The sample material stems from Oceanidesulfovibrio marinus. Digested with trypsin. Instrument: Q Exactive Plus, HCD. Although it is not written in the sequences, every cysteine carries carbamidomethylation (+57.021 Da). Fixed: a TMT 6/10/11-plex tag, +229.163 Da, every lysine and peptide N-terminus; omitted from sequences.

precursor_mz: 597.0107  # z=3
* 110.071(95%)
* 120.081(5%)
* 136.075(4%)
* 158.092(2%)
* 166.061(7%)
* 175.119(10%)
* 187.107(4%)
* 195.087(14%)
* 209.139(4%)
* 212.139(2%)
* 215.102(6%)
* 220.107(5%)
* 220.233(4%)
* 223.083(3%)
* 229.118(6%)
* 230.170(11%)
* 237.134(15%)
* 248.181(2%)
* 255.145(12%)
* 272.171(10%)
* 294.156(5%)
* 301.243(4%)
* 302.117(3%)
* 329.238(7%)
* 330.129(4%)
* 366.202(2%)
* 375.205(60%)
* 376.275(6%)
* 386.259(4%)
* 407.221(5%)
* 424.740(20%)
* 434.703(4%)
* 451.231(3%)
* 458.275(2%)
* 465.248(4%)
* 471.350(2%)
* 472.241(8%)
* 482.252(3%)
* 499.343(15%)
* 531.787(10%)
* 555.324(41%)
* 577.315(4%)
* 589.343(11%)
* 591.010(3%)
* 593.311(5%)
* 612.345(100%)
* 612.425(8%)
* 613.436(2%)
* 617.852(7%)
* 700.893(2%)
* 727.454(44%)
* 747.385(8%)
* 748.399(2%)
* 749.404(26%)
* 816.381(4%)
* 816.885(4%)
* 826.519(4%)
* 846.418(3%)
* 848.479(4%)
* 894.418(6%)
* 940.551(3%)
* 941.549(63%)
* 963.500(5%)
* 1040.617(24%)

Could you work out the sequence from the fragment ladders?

Taking the precursor at m/z 597.0107 with its charge of 3+, we get a neutral mass of 1788.010 Da.

Reading the y ions from the C-terminus, with water plus a proton (19.018) as the start:
y1 175.119: +156.101 = R
y2 272.171: +97.052 = P
y4 458.275: +186.104 = tentatively S + V, order unknown
y5 555.324: +97.049 = P
y6 612.345: +57.021 = G
y7 749.404: +137.059 = H
y8 848.479: +99.075 = V
y9 963.500: +115.021 = D
Last y ion to MH+: 825.52 = a stretch of undetermined residues

b series, read from the N-terminus, beginning at a proton (1.007):
b1 329.238: +328.231 = V with the terminal +229.16
b2 386.259: +57.021 = G
b3 499.343: +113.084 = L/I
b4 612.425: +113.082 = L/I
b5 727.454: +115.029 = D
b6 826.519: +99.065 = V
b7 941.549: +115.030 = D
b8 1040.617: +99.068 = V

These steps get as far as VGLLDVDVHGP{186.104}PR, leaving the gaps open. I and L are not distinguished.

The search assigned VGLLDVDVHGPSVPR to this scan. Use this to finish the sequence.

- SV: calculated 186.100, observed 186.104
The peptide's calculated mass is 1788.010 Da.

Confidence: 99%
Fragment annotation:
- 110.071: imm H
- 158.092: y1-NH3
- 175.119: y1
- 187.107: int SV
- 195.087: int HG
- 209.139: int VH-CO
- 215.102: int DV
- 229.118: int LD
- 230.170: tag ion
- 237.134: int VH
- 255.145: y2-NH3
- 272.171: y2
- 294.156: int VHG
- 301.243: a1
- 329.238: b1
- 330.129: int DVD
- 366.202: y7-H2O++
- 375.205: y7++
- 386.259: b2
- 424.740: y8++
- 451.231: int VDVH
- 458.275: y4
- 471.350: a3
- 482.252: y9++
- 499.343: b3
- 531.787: y10++
- 555.324: y5
- 589.343: b9++
- 591.010: p-H2O+++
- 612.345: y6
- 612.425: b4
- 617.852: b10++
- 700.893: b12-H2O++
- 727.454: b5
- 749.404: y7
- 826.519: b6
- 848.479: y8
- 941.549: b7
- 963.500: y9
- 1040.617: b8